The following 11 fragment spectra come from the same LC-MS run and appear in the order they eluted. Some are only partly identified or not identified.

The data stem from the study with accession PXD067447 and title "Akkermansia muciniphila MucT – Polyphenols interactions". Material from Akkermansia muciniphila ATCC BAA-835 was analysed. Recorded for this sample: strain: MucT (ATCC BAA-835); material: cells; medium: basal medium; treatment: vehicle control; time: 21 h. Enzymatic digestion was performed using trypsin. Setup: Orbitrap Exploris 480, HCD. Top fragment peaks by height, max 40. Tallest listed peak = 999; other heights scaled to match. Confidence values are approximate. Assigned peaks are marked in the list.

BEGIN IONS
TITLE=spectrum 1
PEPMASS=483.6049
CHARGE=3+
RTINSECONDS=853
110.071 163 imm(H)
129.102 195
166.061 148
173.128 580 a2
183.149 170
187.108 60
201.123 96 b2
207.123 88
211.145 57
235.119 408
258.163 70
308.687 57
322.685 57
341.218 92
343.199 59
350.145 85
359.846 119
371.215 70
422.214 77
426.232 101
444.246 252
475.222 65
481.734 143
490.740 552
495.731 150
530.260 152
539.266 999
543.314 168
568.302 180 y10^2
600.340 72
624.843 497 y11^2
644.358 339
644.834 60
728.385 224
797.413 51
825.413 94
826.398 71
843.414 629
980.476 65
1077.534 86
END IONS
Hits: {"SLLSRPEAVSPHR": 0.60}

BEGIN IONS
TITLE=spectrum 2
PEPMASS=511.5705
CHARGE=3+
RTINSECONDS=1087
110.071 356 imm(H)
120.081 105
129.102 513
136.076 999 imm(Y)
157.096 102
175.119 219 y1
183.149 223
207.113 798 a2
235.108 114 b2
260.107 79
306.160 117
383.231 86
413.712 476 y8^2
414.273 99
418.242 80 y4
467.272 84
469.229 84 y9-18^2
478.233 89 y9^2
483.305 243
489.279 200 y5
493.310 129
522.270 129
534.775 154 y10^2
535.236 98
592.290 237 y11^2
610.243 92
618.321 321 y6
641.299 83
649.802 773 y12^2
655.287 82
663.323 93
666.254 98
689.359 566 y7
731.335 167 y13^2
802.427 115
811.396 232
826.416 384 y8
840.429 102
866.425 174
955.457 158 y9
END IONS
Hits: {"AYDDLEHAEAATAR": 0.99}

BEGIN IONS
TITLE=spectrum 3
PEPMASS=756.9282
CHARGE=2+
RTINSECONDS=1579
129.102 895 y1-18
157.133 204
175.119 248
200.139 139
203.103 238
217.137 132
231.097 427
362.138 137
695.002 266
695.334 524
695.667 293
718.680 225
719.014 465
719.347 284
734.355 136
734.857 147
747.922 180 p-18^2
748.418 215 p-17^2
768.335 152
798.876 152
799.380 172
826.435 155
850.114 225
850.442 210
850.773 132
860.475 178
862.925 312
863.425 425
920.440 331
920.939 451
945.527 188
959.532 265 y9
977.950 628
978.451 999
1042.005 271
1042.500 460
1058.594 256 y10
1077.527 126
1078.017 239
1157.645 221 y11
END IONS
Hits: {"QGGIVVGTHALLYGK": 0.60}

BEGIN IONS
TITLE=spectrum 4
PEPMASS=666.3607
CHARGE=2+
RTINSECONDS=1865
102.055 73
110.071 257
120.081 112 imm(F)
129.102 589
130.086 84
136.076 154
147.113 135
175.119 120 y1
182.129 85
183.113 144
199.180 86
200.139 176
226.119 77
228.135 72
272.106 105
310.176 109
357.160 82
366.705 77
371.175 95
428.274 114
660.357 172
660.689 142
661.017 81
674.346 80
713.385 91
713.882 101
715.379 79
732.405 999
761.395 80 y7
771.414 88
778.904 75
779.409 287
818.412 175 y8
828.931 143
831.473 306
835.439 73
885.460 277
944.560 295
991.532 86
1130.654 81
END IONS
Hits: {"LMVAVGPSPFSAR": 0.90}

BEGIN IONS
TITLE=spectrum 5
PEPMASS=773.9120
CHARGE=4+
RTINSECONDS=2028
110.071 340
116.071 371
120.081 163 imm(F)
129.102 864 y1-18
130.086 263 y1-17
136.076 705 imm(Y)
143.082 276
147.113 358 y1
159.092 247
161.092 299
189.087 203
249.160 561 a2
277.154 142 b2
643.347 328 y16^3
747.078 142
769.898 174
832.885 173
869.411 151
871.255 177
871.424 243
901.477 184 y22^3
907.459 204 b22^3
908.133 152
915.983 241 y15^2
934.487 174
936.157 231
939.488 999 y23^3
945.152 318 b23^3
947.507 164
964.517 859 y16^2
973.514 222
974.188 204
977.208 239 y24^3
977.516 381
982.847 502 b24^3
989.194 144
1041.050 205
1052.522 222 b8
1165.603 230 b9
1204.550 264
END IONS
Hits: {"YINYNRDLLPPERLAEFEESRNLLK": 0.90}

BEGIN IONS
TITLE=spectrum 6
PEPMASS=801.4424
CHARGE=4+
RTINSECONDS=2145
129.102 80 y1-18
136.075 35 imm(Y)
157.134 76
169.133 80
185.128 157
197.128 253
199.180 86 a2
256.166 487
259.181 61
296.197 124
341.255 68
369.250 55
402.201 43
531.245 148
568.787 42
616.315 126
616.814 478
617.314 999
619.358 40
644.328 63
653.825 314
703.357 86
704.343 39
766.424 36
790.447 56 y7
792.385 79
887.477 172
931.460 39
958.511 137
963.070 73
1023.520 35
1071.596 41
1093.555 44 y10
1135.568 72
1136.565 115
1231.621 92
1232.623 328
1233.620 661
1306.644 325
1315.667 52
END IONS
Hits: {"LLGADYEQLVNSKGKIAPVISDTPVNVSFK": 0.60}

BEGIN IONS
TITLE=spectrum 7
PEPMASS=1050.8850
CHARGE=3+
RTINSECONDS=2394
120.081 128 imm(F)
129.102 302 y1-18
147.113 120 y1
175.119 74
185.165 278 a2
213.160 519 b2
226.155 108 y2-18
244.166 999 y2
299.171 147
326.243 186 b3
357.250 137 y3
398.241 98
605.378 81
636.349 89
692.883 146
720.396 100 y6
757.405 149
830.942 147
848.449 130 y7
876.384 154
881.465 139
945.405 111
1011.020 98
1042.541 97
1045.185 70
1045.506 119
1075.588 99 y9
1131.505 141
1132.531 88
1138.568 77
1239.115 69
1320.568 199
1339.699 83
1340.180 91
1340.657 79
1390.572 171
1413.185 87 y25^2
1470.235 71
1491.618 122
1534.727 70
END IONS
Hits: {"VLIFTTAQSAKTLELDDNDNLQDTFIPK": 0.90}

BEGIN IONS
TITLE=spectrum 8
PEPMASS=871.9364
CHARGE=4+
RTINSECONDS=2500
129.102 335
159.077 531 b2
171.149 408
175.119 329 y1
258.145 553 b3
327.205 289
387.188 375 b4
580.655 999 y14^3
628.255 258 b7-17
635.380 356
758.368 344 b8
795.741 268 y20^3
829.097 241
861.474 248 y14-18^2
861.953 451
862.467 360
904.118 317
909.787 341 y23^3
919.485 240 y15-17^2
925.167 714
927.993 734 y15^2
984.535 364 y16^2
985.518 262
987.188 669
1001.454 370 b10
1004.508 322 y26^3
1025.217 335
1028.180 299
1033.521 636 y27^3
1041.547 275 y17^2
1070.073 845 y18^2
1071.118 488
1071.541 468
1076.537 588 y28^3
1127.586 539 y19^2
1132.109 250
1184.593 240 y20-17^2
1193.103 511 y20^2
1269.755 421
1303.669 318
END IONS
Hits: {"TGVESGNIQDVMDGNLDPFIEAMLRGHKRER": 0.90}

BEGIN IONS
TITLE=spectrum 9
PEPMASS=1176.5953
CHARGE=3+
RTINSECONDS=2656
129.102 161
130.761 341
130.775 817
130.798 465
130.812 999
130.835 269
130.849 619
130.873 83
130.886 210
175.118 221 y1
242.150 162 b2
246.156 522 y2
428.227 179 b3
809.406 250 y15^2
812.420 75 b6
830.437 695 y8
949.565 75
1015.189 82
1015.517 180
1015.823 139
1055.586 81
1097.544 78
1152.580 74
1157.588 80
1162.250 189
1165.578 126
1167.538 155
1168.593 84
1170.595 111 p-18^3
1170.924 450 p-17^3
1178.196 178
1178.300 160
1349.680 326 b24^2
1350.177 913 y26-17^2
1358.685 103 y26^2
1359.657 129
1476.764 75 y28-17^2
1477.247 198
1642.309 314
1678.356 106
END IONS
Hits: {"IQWMPRPIISCANTVAENMGIRTDSPLASEAR": 0.60}

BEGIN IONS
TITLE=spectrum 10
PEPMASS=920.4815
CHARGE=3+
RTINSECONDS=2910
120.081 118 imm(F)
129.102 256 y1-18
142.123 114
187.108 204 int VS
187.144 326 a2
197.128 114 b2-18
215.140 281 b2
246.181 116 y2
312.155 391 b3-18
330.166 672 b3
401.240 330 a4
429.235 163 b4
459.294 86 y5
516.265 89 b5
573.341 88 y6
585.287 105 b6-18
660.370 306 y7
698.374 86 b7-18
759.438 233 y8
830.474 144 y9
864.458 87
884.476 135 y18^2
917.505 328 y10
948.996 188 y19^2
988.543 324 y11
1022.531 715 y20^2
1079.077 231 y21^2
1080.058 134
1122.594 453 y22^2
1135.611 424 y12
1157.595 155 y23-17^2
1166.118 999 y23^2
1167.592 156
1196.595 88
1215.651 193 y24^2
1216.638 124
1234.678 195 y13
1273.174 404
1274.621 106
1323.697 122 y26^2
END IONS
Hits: {"LTDVSSIFENSGFKVFASAVSNGGVVK": 0.99}

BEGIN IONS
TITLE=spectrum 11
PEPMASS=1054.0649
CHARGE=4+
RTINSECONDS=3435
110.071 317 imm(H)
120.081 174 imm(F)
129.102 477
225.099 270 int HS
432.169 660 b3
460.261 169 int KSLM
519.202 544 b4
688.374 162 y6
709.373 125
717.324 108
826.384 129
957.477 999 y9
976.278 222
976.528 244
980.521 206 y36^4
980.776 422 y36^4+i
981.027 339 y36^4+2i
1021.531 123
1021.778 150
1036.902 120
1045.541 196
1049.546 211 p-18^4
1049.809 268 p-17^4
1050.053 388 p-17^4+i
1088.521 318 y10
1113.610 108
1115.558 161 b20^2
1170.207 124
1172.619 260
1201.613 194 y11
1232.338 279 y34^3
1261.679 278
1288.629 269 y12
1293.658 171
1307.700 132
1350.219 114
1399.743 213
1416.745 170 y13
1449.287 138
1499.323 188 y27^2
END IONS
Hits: {"YMHSPVETASLTDVENTIKLLLELVKSLMPGDSFGHKL": 0.90}